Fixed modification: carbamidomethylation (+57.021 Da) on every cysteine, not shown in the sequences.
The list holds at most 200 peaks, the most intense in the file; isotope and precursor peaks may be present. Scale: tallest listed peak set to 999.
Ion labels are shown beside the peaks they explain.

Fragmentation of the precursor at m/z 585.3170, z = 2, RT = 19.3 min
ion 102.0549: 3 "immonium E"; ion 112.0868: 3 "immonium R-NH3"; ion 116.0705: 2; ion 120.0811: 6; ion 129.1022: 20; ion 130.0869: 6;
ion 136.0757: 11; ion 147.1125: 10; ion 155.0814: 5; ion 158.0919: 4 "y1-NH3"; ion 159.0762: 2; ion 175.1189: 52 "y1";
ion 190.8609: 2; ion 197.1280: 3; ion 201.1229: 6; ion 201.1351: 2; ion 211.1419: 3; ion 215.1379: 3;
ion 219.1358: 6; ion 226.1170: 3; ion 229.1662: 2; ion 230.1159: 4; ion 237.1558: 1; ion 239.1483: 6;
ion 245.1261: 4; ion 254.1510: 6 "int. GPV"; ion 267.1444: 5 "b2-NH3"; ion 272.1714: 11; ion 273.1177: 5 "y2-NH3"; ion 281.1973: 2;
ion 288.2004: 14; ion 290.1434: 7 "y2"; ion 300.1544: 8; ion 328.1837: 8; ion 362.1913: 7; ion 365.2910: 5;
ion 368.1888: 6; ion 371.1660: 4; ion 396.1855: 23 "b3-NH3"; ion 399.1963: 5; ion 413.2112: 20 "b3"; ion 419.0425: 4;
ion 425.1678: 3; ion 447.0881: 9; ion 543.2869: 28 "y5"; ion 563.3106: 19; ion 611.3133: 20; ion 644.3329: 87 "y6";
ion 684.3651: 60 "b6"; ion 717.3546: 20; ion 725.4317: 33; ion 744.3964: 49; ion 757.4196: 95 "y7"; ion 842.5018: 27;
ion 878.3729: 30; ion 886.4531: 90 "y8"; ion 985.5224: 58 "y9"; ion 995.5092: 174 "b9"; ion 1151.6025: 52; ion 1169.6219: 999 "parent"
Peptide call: (fo)-RVEITGPVDR
Estimated probability: 90%
Chemical formula: C49H84N16O17
Monoisotopic mass: 1168.6200 Da
Matched intensity: 79%
Bonds covered: 8 of 9
Protein's organism: Chlamydomonas reinhardtii
Neutral mass: 1168.619 Da
Order not shown by the fragments: P7-V8

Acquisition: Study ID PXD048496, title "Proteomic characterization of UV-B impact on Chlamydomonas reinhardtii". The sample comes from Chlamydomonas reinhardtii. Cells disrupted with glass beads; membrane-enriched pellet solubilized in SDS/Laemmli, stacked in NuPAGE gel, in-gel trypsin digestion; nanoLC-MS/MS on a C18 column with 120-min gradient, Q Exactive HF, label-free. Experimental condition: material: cells, membrane-enriched pellet; treatment: UV-B; time: 16 h; medium: High Salt Medium. Digestion protease: trypsin. The experiment used Q Exactive HF as its mass spectrometer.